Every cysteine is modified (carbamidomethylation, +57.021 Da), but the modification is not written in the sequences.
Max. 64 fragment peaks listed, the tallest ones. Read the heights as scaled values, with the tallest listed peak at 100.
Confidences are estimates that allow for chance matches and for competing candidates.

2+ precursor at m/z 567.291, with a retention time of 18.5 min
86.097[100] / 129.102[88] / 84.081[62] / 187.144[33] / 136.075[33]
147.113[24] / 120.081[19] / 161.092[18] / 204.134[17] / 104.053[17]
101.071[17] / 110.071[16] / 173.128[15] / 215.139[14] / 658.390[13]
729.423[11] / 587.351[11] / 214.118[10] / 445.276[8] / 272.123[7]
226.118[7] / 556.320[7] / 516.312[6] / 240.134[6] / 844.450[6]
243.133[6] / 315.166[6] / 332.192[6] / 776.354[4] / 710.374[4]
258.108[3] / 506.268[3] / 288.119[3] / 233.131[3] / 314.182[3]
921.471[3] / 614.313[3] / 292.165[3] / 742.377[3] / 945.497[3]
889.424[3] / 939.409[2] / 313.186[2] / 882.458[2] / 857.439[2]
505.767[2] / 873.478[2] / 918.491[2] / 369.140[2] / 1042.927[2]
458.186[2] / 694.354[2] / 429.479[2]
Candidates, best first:
1. STTDAAAALQGK - high, 90%
Mods: none; Formula: C46H80N14O19; Share of listed intensity explained: 66%; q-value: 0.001; Observed mass: 1132.567 Da
Peak annotations:
86.097	Imm-L/I
129.102	y1-H2O
84.081	Imm-K-NH3
147.113	y1
161.092	a2
204.134	y2
101.071	Imm-Q
658.390	y7
729.423	y8
587.351	y6
214.118	internal AAA
445.276	y4
272.123	b3-H2O
516.312	y5
844.450	y9
315.166	y3-NH3
332.192	y3
258.108	internal DAA
288.119	internal TDA
314.182	y3-H2O
945.497	y10
313.186	internal ALQ
458.186	b5-H2O

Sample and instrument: Cleavage enzyme: trypsin. Data acquired on Q Exactive HF.